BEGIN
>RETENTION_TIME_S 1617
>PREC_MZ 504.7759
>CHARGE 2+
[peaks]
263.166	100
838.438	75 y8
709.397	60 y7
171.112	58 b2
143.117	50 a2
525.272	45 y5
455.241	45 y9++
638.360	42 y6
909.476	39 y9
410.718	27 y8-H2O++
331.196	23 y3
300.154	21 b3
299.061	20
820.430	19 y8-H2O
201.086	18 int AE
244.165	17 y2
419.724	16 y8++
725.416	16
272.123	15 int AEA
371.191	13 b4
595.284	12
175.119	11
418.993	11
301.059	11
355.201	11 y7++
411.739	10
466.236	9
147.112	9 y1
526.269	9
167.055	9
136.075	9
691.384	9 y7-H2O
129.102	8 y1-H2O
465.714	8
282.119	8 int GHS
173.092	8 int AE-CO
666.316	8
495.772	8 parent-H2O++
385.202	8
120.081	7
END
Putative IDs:
#1 VAEALGHSPK 0.99
Chemical formula: C44H73N13O14
Precursor mass error: -2.7 ppm
Backbone bonds with an ion: 8 of 9
Species: Homo sapiens
Neutral mass: 1007.537 Da

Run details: This sample is of Homo sapiens origin. The experiment used HCD for fragmentation.